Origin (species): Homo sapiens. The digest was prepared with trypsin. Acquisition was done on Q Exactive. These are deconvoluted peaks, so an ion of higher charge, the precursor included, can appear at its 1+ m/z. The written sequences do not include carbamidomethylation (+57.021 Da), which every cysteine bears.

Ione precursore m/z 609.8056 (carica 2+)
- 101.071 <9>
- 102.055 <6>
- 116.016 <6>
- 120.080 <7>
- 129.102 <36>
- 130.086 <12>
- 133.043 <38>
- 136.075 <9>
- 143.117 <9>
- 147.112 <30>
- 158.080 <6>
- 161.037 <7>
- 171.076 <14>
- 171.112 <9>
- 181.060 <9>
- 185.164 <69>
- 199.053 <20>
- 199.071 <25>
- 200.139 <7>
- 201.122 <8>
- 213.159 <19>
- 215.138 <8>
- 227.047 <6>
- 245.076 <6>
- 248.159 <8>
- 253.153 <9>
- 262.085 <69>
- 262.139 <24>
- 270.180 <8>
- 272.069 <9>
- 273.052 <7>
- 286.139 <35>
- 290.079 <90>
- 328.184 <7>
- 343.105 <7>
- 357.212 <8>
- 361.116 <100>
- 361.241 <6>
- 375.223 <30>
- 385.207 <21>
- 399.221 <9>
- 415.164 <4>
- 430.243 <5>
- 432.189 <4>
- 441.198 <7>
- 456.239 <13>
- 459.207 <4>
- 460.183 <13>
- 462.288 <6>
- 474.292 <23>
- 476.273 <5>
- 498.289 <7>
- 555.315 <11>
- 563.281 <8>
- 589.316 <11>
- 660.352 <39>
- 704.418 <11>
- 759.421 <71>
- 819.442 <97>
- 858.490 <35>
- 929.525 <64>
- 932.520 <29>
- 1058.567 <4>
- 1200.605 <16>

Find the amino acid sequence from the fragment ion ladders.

Precursor m/z = 609.8056, charge = 2+, neutral mass = 1217.597 Da.

y-ion ladder, read starting at the C-terminus, from H2O plus a proton (19.018):
y1 147.112: +128.094 = K
y2 262.139: +115.027 = D
y3 375.223: +113.084 = L/I
y4 474.292: +99.069 = V
y5 589.316: +115.024 = D
y6 660.352: +71.036 = A
y7 759.421: +99.069 = V
y8 858.490: +99.069 = V
y9 929.525: +71.035 = A
y10 1058.567: +129.042 = E
Last y ion to whole peptide (MH+): 160.04 = C(+57.02)

The b ions, taken from the N-terminus, build up from a proton (1.007):
b2 290.079: +289.072 = a gap that could be C(+57.02) + E
b3 361.116: +71.037 = A
b4 460.183: +99.067 = V

The assignment is CEAVVADVLDK, and calculation gives its mass as 1217.596 Da. Note that the steps do not separate L from I.

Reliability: 0.99
Annotation:
imm E: 102.055
y1-H2O: 129.102
y1-NH3: 130.086
a1: 133.043
internal AV-CO: 143.117
y1: 147.112
internal AV: 171.112
internal VL-CO: 185.164
internal VL: 213.159
a2: 262.085
y2: 262.139
internal AVV: 270.180
b2-H2O: 272.069
internal VAD: 286.139
b2: 290.079
internal DVL: 328.184
b3-H2O: 343.105
y3-H2O: 357.212
b3: 361.116
y3: 375.223
internal VVAD: 385.207
internal EAVV: 399.221
a4: 432.189
b4: 460.183
y4: 474.292
y5: 589.316
y6: 660.352
y7: 759.421
y8: 858.490
y9: 929.525
y10: 1058.567